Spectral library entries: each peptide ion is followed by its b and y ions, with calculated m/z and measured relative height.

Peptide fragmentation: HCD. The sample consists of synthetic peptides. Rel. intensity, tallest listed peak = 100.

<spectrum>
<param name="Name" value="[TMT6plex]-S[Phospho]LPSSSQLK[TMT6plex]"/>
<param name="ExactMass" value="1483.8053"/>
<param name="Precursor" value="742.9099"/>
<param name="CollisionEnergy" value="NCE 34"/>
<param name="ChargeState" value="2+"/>
<mz>376.28 397.17 488.29 489.36 510.25 617.42 704.45 791.48 878.51 975.57 1088.65</mz>
<intensity>76 65 7 33 5 14 19 14 12 100 17</intensity>
<assignment>"y1" "b1" "y7²⁺" "y2" "b2" "y3" "y4" "y5" "y6" "y7" "y8"</assignment>
</spectrum>

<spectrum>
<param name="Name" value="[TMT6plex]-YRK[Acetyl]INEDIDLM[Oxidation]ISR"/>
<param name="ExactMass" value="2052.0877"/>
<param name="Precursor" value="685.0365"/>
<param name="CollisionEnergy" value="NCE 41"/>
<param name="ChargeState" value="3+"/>
<mz>175.12 262.15 275.17 360.22 375.24 393.23 416.77 473.79 538.31 549.33 595.82 635.35 652.36 709.88 750.38 766.42 863.47 896.48 1190.64 1418.75</mz>
<intensity>40 9 7 7 11 6 3 14 14 35 100 4 11 96 2 8 2 2 7 4</intensity>
<assignment>"y1" "y2" "b2²⁺" "b3²⁺" "y3" "b1" "b4²⁺" "b5²⁺" "b6²⁺" "b2" "b7²⁺" "y5" "b8²⁺" "b9²⁺" "y6" "b10²⁺" "y7" "b12²⁺" "b7" "b9"</assignment>
</spectrum>

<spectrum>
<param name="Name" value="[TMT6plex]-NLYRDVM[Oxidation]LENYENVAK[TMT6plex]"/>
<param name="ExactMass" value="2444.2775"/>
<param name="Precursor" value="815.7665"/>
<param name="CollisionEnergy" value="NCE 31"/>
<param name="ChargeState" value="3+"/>
<mz>344.21 376.28 388.73 446.25 447.31 457.30 495.78 546.38 569.30 625.84 660.42 690.36 728.37 747.38 776.46 789.47 828.92 891.49 893.44 950.46 952.53 999.99 1035.51 1051.54 1066.57 1137.59 1195.62 1379.72</mz>
<intensity>8 73 6 46 100 8 4 31 12 5 60 28 4 44 7 66 26 9 40 44 25 27 13 8 29 12 7 6</intensity>
<assignment>"b1" "y1" "b4²⁺" "b5²⁺" "y2" "b2" "b6²⁺" "y3" "b7²⁺" "b8²⁺" "y4" "b9²⁺" "y10²⁺" "b10²⁺" "b4" "y5" "b11²⁺" "b5" "b12²⁺" "b13²⁺" "y6" "b14²⁺" "b15²⁺" "y15²⁺" "y7" "b7" "y8" "b9"</assignment>
</spectrum>

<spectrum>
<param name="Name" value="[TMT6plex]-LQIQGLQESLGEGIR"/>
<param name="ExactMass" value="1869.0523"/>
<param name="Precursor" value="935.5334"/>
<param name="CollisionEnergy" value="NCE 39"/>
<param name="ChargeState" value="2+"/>
<mz>175.12 343.25 345.22 471.31 531.29 584.40 712.46 731.40 769.48 882.56 1139.66 1158.61 1286.67 1399.75 1527.81</mz>
<intensity>36 100 27 85 14 35 26 25 22 24 15 21 23 14 21</intensity>
<assignment>"y1" "b1" "y3" "b2" "y5" "b3" "b4" "y7" "b5" "b6" "b8" "y11" "y12" "y13" "y14"</assignment>
</spectrum>

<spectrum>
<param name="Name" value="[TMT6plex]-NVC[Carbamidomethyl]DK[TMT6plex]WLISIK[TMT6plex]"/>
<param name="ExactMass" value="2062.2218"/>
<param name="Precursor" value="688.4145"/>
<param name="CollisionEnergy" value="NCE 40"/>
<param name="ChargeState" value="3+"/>
<mz>344.21 376.28 443.28 489.36 538.30 576.39 603.31 631.34 673.45 687.88 689.48 718.34 744.43 787.94 802.56 810.98 844.48 860.52 988.64 1075.60 1261.68 1374.76</mz>
<intensity>53 73 22 25 40 88 12 57 47 100 53 76 21 19 30 11 3 4 16 7 6 6</intensity>
<assignment>"b1" "y1" "b2" "y2" "b5²⁺" "y3" "b3" "b6²⁺" "y7²⁺" "b7²⁺" "y4" "b4" "b8²⁺" "b9²⁺" "y5" "y9²⁺" "b10²⁺" "y10²⁺" "y6" "b5" "b6" "b7"</assignment>
</spectrum>

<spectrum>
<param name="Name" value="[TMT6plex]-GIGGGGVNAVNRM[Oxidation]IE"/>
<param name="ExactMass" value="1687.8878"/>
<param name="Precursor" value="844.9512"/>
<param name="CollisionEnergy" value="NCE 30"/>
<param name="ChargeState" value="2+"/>
<mz>287.19 400.28 641.36 714.88 727.43 771.42 841.47 912.51 1011.58</mz>
<intensity>50 100 100 50 25 75 25 25 25</intensity>
<assignment>"b1" "b2" "b12²⁺" "b13²⁺" "b7" "b14²⁺" "b8" "b9" "b10"</assignment>
</spectrum>

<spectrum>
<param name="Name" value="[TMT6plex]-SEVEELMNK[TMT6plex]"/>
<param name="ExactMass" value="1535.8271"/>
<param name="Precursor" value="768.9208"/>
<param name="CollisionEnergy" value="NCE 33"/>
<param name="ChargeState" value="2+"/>
<mz>317.20 376.28 446.24 490.32 545.31 621.36 674.36 734.44 803.40 863.49 916.48 992.53 1047.52 1091.60 1161.57 1220.64</mz>
<intensity>31 55 80 62 49 63 55 53 100 37 90 56 52 42 30 21</intensity>
<assignment>"b1" "y1" "b2" "y2" "b3" "y3" "b4" "y4" "b5" "y5" "b6" "y6" "b7" "y7" "b8" "y8"</assignment>
</spectrum>

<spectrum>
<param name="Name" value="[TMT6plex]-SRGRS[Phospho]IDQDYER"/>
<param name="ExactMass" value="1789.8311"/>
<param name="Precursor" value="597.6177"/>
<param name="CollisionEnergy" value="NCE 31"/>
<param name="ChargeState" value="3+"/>
<mz>175.12 343.72 467.22 541.27 582.25 662.81 710.31 825.34 938.42</mz>
<intensity>100 53 84 36 10 25 61 11 11</intensity>
<assignment>"y1" "b4²⁺" "y3" "b7²⁺" "y4" "b9²⁺" "y5" "y6" "y7"</assignment>
</spectrum>

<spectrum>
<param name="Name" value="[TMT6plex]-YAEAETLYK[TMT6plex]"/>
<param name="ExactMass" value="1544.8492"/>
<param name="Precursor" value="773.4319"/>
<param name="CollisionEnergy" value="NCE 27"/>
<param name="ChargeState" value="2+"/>
<mz>376.28 393.23 464.27 539.34 593.31 652.42 664.35 753.47 793.39 882.51 894.44 953.55 1007.52 1082.59 1153.63 1170.59</mz>
<intensity>97 100 56 86 99 43 47 81 80 43 49 79 60 46 80 41</intensity>
<assignment>"y1" "b1" "b2" "y2" "b3" "y3" "b4" "y4" "b5" "y5" "b6" "y6" "b7" "y7" "y8" "b8"</assignment>
</spectrum>

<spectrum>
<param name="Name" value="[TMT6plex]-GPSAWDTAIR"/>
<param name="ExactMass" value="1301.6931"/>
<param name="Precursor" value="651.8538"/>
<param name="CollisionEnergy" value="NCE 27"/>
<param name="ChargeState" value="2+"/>
<mz>175.12 287.19 288.20 359.24 460.29 471.28 508.76 542.31 575.31 728.39 761.39 832.43 843.42 944.47 1015.50 1016.52 1128.59</mz>
<intensity>32 16 2 2 100 5 4 9 3 4 3 2 72 5 13 16 10</intensity>
<assignment>"y1" "b1" "y2" "y3" "y4" "b3" "y9²⁺" "b4" "y5" "b5" "y6" "y7" "b6" "b7" "b8" "y9" "b9"</assignment>
</spectrum>

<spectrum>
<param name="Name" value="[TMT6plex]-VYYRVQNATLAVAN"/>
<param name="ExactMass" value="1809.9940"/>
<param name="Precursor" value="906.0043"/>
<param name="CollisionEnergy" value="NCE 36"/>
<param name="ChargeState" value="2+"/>
<mz>133.06 204.10 303.17 329.24 492.30 576.82 612.34 655.37 662.86 719.41 754.92 804.46 811.47 839.98 1038.59 1152.64 1324.72 1437.81 1482.77 1508.84</mz>
<intensity>11 11 1 10 4 4 9 2 50 66 100 24 2 8 1 1 3 1 1 3</intensity>
<assignment>"y1" "y2" "y3" "b1" "b2" "b7²⁺" "b8²⁺" "b3" "b9²⁺" "b10²⁺" "b11²⁺" "b12²⁺" "b4" "b13²⁺" "b6" "b7" "b9" "b10" "y13" "b11"</assignment>
</spectrum>